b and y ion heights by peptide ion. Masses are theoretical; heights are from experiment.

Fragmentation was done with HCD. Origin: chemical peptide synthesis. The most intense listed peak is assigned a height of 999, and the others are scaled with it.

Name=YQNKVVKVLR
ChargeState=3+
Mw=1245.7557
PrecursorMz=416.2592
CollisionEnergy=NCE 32
m/z  int  Annotation
175.119  268  y1
258.187  87  y4^2+
288.203  265  y2
292.129  170  b2
307.721  47  y5^2+
317.171  15  b5^2+
357.255  41  y6^2+
387.271  719  y3
406.172  54  b3
421.303  148  y7^2+
478.324  412  y8^2+
515.366  929  y4
534.267  64  b4
542.353  175  y9^2+
614.435  999  y5
633.336  192  b5
713.503  647  y6
732.404  55  b6
841.598  107  y7
//

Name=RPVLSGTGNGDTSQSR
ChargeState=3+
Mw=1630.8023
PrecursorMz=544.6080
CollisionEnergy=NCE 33
m/z  int  Annotation
175.119  189  y1
254.161  64  b2
262.151  285  y2
277.176  24  b5^2+
289.648  64  y5^2+
305.687  41  b6^2+
353.230  254  b3
384.722  30  b8^2+
390.210  370  y3
441.743  29  b9^2+
466.314  431  b4
470.254  174  b10^2+
477.242  811  y4
553.346  273  b5
578.289  999  y5
578.291  999  b12^2+
610.367  478  b6
693.316  359  y6
711.415  415  b7
750.338  544  y7
768.436  425  b8
864.381  169  y8
882.479  95  b9
921.402  122  y9
939.501  45  b10
1054.528  100  b11
//

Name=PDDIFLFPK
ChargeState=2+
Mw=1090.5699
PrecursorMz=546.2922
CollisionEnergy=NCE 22
m/z  int  Annotation
147.113  82  y1
213.087  675  b2
244.166  999  y2
328.114  474  b3
391.234  437  y3
441.198  375  b4
504.318  180  y4
588.266  207  b5
651.386  586  y5
701.350  261  b6
764.471  171  y6
848.419  221  b7
879.497  603  y7
945.472  24  b8
994.524  538  y8
//

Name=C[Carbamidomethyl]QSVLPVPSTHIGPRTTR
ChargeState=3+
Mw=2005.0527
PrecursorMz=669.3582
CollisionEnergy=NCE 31
m/z  int  Annotation
175.119  69  y1
276.167  17  y2
289.096  112  b2
376.129  71  b3
475.197  55  b4
588.281  16  b5
611.836  213  y11^2+
660.342  24  b12^2+
709.897  999  y13^2+
766.439  446  y14^2+
815.973  95  y15^2+
859.489  344  y16^2+
//

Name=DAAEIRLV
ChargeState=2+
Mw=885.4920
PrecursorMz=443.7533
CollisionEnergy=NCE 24
m/z  int  Annotation
118.086  51  y1
187.071  661  b2
231.170  30  y2
258.108  229  b3
315.203  7  y5^2+
328.672  25  b6^2+
350.721  134  y6^2+
385.214  6  b7^2+
386.240  20  y7^2+
387.151  103  b4
387.271  155  y3
500.355  575  y4
629.398  661  y5
656.336  58  b6
700.435  999  y6
769.420  44  b7
771.472  12  y7
//

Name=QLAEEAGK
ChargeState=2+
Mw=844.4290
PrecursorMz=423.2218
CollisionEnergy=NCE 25
m/z  int  Annotation
147.113  506  y1
204.134  351  y2
242.150  149  b2
275.171  165  y3
302.650  513  y6^2+
404.214  466  y4
533.257  504  y5
604.294  999  y6
//

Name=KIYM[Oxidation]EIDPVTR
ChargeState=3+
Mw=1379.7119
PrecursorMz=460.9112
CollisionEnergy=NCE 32
m/z  int  Annotation
175.119  76  y1
236.648  222  y4^2+
242.186  21  b2
276.167  110  y2
276.646  41  b4^2+
294.161  16  y5^2+
341.167  24  b5^2+
375.235  145  y3
405.250  60  b3
415.224  2  y7^2+
472.288  999  y4
552.285  61  b4
587.315  210  y5
681.328  212  b5
700.399  12  y6
794.412  18  b6
829.441  5  y7
909.439  31  b7
//